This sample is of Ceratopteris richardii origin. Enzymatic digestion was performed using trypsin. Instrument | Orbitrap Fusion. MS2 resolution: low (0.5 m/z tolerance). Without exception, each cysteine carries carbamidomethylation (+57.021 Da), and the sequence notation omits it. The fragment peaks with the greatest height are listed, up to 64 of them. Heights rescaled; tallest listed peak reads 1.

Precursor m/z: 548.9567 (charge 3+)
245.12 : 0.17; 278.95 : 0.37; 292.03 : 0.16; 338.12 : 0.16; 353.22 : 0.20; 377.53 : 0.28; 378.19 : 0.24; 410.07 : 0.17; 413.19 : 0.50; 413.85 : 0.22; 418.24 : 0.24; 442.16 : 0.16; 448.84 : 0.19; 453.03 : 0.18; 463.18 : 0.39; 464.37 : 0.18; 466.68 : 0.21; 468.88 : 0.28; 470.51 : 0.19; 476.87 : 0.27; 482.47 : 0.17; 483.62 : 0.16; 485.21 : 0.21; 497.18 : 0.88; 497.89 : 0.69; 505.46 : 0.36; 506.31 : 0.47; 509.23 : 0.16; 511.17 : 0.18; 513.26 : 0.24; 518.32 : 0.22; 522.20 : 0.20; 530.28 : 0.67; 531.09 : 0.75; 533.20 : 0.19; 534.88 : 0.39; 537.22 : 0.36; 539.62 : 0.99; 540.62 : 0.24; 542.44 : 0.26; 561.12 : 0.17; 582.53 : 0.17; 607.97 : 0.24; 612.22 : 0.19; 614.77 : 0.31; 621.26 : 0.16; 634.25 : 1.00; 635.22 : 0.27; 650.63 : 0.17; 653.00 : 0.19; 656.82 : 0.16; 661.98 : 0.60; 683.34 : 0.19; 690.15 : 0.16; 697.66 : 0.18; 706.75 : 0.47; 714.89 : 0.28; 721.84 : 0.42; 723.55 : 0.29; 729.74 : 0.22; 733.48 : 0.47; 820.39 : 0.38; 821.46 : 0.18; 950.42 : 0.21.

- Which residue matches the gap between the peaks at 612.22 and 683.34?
  The difference is 71.12, which corresponds to alanine (A), residue mass 71.04.

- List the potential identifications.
  AQAQAAAAAASVESLASK - 99%

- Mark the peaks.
  413.19 b10(2+); 418.24 y4; 505.46 y5; 506.31 b12(2+); 612.22 b7; 614.77 b14(2+); 634.25 y6; 635.22 y6 M+1; 661.98 b15-H2O(2+); 683.34 b8; 706.75 b16(2+); 723.55 y16(2+); 733.48 y7; 820.39 y8; 821.46 y8 M+1

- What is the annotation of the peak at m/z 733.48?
  The annotation at m/z 733.48 is y7, which stands for the last 7 residues (VESLASK), charge 1+.